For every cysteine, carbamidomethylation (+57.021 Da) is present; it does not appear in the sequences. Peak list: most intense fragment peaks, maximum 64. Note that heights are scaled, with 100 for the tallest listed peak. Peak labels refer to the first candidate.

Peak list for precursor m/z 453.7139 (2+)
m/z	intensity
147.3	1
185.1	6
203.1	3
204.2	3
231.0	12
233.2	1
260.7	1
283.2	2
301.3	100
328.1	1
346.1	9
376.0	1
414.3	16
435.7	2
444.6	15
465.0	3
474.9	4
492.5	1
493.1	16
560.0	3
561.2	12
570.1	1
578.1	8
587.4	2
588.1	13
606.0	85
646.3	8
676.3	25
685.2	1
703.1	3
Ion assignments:
y3 +PGK: 301.3
y4 +I: 414.3
y5 +F: 561.2
y6 +D: 676.3
b2 +DD: 231.0
b3 +D: 346.1
b4 +F: 493.1
b5 +I: 606.0
b6 +P: 703.1
b4-H2O: 474.9
b5-H2O: 588.1
a2: 203.1
a4: 465.0
a5: 578.1
precursor-H2O^2: 444.6
Best match: DDDFIPGK - 0.99
Theoretical neutral mass: 905.4131 Da | Precursor mass error: +0.2 ppm | Intensity explained: 90% | Bond coverage: 5 of 7 | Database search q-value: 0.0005 | Neutral mass: 905.413 Da | Stretches of unproven order: G7-K8

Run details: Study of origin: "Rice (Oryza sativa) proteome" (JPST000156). The sample originates from Oryza sativa. Sample details: material: undifferentiated cultured cells; extract: tryptic digest; fraction: SCX fraction 1. The proteins underwent trypsin digestion. Analysis was carried out on LTQ Orbitrap. Fragment m/z values are accurate only to about 0.5.